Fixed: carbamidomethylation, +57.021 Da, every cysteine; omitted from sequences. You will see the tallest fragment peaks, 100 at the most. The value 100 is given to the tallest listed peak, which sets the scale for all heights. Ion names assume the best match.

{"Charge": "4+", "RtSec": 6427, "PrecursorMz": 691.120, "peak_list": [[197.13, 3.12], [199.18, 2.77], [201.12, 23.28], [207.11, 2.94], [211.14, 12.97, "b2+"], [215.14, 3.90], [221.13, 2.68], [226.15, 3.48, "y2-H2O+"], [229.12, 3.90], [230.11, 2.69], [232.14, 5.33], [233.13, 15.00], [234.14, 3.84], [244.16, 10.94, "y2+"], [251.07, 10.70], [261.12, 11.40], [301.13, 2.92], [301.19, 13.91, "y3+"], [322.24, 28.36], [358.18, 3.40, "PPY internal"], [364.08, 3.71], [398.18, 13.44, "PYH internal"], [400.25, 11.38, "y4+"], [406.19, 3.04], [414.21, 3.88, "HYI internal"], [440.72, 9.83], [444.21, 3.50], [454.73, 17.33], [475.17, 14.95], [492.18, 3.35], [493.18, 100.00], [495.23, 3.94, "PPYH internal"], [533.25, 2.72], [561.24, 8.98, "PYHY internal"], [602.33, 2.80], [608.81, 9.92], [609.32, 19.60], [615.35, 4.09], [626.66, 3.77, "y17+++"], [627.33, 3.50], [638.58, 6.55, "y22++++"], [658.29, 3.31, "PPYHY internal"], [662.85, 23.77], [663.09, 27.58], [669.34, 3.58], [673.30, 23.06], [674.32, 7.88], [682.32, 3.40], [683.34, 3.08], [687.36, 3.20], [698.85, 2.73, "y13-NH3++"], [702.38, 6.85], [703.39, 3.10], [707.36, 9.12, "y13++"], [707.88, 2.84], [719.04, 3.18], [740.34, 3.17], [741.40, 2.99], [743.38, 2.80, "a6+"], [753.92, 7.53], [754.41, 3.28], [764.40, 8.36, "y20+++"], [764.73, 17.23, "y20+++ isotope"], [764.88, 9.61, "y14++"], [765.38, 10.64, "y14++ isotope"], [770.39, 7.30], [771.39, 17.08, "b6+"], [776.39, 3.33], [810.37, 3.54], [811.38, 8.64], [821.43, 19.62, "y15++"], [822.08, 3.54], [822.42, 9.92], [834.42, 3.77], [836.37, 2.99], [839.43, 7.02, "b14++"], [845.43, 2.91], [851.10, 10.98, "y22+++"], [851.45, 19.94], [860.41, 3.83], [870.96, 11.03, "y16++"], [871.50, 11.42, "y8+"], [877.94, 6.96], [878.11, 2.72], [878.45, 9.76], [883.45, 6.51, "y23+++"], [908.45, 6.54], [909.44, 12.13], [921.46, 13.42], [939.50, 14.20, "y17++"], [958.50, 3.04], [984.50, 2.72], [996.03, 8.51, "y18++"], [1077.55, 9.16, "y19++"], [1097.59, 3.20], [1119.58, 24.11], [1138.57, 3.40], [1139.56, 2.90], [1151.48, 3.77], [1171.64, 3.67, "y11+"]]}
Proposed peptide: IPPYHYIHVLDQNSNVSRVEVGPK [near certain]
Molecular formula: C125H193N35O36; Monoisotopic mass: 2760.4347 Da; Explained intensity: 31%; Protein: Major vault protein (MVP, Q14764); Protein's organism: Homo sapiens; Precursor neutral mass: 2760.451 Da; Residues the ladder does not order: P3-Y4, Q12-N13, N15-V16, S17-E20, P23-K24

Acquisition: The sample was taken from Homo sapiens. Experimental condition: material: colon mucosa biopsy (sigmoid); clinical group: ulcerative colitis (non-inflamed tissue); method: nanoLC C18, Q Exactive Plus, positive DDA, label-free. Proteins were cut into peptides with trypsin. Which fragmentation method? HCD.